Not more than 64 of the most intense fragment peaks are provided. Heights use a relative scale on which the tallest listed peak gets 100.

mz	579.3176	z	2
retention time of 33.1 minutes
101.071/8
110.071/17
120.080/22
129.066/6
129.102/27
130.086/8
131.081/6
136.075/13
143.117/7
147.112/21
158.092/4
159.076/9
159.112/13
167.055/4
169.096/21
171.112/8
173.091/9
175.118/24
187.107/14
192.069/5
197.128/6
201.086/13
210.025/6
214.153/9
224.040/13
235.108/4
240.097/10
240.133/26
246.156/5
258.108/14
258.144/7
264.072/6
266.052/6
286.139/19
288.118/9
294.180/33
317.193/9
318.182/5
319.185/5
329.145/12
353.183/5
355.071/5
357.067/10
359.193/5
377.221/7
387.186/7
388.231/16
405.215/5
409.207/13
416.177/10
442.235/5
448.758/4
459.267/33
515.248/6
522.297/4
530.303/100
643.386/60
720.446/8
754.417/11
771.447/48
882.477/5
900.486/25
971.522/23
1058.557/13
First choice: VSAEQIAAAAAR - firm, 99%
Modifications: none; Elemental formula: C48H84N16O17; Theoretical neutral mass: 1156.6200 Da; Error: +0.5 ppm; Explained intensity: 65%; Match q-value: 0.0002; Observed mass: 1156.621 Da; Order not shown by the fragments: none
Ions assigned: 530.303 [y6], 643.386 [y7], 771.447 [y8], 459.267 [y5], 240.133 [b3-H2O], 900.486 [y9], 175.118 [y1], 971.522 [y10], 169.096 [b2-H2O], 388.231 [y4], 258.108 [internal EQ], 187.107 [b2], 159.112 [a2], 1058.557 [y11], 201.086 [internal AE], 329.145 [internal AEQ], 754.417 [y8-NH3], 416.177 [internal SAEQ], 240.097 [internal EQ-H2O], 317.193 [y3], 288.118 [internal SAE], 159.076 [internal SA], 173.091 [internal AE-CO], 101.071 [imm(Q)], 387.186 [b4], 258.144 [b3], 515.248 [b5], 131.081 [internal SA-CO], 359.193 [a4], 246.156 [y2], 882.477 [y9-H2O], 442.235 [y5-NH3], 158.092 [y1-NH3]

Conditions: Proteolysis was carried out with trypsin. Spectra were acquired on Q Exactive HF.